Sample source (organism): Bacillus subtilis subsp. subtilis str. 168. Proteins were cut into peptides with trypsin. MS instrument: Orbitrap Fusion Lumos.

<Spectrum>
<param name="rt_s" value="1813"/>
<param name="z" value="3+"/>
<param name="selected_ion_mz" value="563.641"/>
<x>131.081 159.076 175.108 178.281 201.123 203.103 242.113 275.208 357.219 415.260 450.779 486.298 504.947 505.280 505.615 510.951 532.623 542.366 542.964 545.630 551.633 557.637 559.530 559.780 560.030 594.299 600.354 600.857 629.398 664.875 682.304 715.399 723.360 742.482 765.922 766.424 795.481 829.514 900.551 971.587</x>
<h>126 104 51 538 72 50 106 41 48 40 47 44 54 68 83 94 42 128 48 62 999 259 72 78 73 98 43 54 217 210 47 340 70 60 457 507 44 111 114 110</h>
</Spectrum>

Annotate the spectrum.
275.208 (y(2) +KK) | 542.366 (y(5) +PGL) | 629.398 (y(6) +S) | 742.482 (y(7) +I) | 829.514 (y(8) +S) | 415.260 (y(8)^2) | 900.551 (y(9) +A) | 450.779 (y(9)^2) | 971.587 (y(10) +A) | 486.298 (y(10)^2) | 600.354 (y(12)^2 +DI) | 664.875 (y(13)^2 +E) | 715.399 (y(14)^2 +T) | 765.922 (y(15)^2 +T) | 510.951 (y(15)^3) | 159.076 (b(2) +GT) | 242.113 (b(3)-18) | 131.081 (a(2)) | 557.637 (prec-18^3) | 175.108 (TT-28 internal) | 201.123 (SI internal) | 203.103 (TT internal) | 600.857 (y(12)^2 M+1) | 766.424 (y(15)^2 M+1)

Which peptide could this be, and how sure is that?
GTTTEDIAASISPGLKK (confidence 99%)